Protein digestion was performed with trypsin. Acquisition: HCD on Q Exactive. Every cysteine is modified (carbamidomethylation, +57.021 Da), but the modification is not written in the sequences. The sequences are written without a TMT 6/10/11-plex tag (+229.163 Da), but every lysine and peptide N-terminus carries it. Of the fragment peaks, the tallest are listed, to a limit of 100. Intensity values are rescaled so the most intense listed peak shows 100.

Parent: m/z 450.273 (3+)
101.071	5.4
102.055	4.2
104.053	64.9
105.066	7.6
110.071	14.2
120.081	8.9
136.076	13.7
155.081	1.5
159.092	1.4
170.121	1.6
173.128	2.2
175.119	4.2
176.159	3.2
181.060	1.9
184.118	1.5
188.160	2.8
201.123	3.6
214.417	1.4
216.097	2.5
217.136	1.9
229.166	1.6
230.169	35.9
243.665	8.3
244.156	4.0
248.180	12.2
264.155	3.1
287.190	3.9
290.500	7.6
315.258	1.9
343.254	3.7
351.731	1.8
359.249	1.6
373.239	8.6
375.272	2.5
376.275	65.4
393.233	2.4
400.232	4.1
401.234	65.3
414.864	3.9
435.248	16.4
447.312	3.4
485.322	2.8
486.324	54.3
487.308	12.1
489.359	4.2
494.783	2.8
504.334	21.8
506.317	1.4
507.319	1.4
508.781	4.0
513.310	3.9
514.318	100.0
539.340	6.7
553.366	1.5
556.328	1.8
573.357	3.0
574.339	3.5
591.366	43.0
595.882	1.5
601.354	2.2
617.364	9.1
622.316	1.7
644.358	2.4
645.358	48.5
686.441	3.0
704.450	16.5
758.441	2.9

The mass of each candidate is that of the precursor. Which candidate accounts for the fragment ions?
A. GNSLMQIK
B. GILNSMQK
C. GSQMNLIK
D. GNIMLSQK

Option D, GNIMLSQK. Tally of matched b and y ions: 5 for A, 3 for B, 3 for C and 9 for D.

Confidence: 99%
Fragment matches:
m/z 514.318: b3
m/z 376.275: y1
m/z 401.234: b2
m/z 104.053: Imm-M
m/z 486.324: a3
m/z 645.358: b4
m/z 591.366: y3
m/z 230.169: whole tag
m/z 504.334: y2
m/z 704.450: y4
m/z 487.308: y2-NH3
m/z 617.364: a4
m/z 373.239: a2
m/z 101.071: Imm-Q
m/z 244.156: y2-NH3^2+
m/z 287.190: b1
m/z 201.123: int(LS)
m/z 574.339: y3-NH3
m/z 573.357: y3-H2O
m/z 686.441: y4-H2O
m/z 758.441: b5
m/z 216.097: int(SQ)
m/z 173.128: int(LS-CO)
m/z 359.249: y1-NH3